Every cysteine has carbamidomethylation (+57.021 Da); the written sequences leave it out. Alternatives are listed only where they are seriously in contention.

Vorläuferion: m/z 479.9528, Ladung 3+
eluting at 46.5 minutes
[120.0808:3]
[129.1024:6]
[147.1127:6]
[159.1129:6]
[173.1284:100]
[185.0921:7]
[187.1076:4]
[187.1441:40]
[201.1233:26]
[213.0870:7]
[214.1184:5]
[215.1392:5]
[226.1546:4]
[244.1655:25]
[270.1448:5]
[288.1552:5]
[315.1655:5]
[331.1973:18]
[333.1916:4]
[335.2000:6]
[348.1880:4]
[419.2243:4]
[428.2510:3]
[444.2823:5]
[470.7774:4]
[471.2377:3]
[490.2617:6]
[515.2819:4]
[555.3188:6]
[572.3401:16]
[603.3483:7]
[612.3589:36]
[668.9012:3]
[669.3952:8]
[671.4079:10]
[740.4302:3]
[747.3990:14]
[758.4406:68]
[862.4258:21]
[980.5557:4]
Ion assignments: y1 +K = 147.1127; y2 +P = 244.1655; y3 +S = 331.1973; y5 +LQ = 572.3401; y6 +P = 669.3952; y6++ = 335.2000; y11++ = 612.3589; y12++ +I = 668.9012; b2 +TI = 215.1392; y1-H2O = 129.1024; y2-H2O = 226.1546; y5-NH3 = 555.3188; y11-H2O++ = 603.3483; a2 = 187.1441
Match: TITRPLSPLQSPK
Estimated probability: 98%
Chemical formula: C64H112N18O19
Calculated monoisotopic mass: 1436.8351 Da
Precursor error: +1.0 ppm
Matched intensity: 36%
Bonds covered: 7 of 12
Observed mass: 1436.837 Da
Residues the ladder does not order: T3-S7, L9-Q10
Further peaks fit a co-eluting peptide: SLSVQLSPK/2 at m/z 479.78, with b2 = 201.1233; b3 = 288.1552; y4 = 444.2823; b5 = 515.2819; y6 = 671.4079; y7 = 758.4406

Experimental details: The sample derives from Phaffia rhodozyma. Experimental condition: strain: CBS 6938; genotype: wild type; material: cells; time: 12 h culture; extract: K-ε-GG ubiquitin remnant peptide enrichment. Cleaved with trypsin. MS2 spectra: HCD, acquired on Q Exactive HF-X.